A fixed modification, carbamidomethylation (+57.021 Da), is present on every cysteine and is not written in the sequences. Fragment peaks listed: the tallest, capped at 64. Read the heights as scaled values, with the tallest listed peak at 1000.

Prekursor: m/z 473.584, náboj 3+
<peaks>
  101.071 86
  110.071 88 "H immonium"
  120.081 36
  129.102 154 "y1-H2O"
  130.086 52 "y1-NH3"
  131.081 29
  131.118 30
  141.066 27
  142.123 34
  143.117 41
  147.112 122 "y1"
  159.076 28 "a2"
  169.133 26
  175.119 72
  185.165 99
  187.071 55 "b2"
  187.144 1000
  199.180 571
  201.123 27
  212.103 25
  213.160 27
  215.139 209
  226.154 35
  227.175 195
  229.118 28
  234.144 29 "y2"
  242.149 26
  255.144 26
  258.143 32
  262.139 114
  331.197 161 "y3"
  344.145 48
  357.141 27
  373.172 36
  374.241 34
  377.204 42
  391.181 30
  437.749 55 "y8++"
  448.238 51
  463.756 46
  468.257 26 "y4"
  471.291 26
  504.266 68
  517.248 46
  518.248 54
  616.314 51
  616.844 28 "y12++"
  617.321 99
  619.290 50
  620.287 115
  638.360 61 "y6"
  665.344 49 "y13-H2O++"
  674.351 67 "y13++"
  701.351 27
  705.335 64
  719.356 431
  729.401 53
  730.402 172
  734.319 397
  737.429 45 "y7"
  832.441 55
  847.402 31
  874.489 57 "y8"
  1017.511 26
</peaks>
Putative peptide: AN[+0.9840]GTTVHVGIHPSK
Conf.: 99%
PTMs: deamidation on N2; Matched intensity: 18%; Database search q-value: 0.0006; Order taken from the database: G3-V6, G9-I10

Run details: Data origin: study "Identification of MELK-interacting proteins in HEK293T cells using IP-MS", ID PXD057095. Sample from Homo sapiens. Experimental condition: strain: HEK293T; material: cell lysate; extract: anti-FLAG immunoprecipitate, 3×FLAG peptide eluate; time: 48 h after transfection. The protease used was trypsin. Measured on Q Exactive HF (HCD).